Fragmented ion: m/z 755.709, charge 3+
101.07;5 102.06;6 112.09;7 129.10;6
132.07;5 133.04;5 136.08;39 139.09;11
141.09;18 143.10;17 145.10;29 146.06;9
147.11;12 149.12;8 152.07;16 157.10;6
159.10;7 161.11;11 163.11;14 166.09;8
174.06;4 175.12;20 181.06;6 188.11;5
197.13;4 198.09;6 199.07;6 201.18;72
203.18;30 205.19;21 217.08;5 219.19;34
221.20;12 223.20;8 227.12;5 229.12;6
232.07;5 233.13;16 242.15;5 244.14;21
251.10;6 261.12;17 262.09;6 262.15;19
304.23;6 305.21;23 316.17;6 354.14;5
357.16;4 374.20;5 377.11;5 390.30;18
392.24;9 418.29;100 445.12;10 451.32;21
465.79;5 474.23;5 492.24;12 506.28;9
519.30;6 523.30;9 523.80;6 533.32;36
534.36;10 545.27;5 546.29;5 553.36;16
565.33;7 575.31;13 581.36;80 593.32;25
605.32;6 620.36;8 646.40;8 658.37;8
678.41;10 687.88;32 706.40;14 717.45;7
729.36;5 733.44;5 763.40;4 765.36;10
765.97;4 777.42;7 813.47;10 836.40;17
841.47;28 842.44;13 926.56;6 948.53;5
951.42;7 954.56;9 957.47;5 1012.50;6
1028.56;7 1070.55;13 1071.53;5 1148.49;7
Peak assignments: 175.12: y1+, 262.15: y2+, 492.24: y4+, 605.32: y5+, 765.36: y6+, 836.40: y7+, 951.42: y8+, 418.29: b1+, 581.36: b2+, 678.41: b3+, 841.47: b4+, 954.56: b5+, 244.14: y2-H2O+, 474.23: y4-H2O+, 1148.49: y10-CH4SO+, 390.30: a1+, 553.36: a2+, 813.47: a4+, 926.56: a5+, 374.20: int(PYL), 377.11: int(M(+15.99)ND), 102.06: immonium E, 112.09: immonium R-NH3, 133.04: immonium C(cam), 136.08: immonium Y, 305.21: cleaved tag
Candidate peptides:
- (+304.21)-IYPYLVM(+15.99)NDAC(+57.02)LTESR [99%]
PTMs: an iTRAQ 8-plex tag on the N-terminus, oxidation on M7 and carbamidomethylation on C11 | Share of listed intensity explained: 38% | Measured neutral mass: 2264.105 Da

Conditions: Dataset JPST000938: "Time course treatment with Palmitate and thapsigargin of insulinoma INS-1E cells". Sample organism: Rattus rattus. Experimental condition: material: INS-1E insulinoma cells; strain: INS-1E. The protease here was trypsin. Instrument: LTQ Orbitrap Velos; fragmentation: HCD.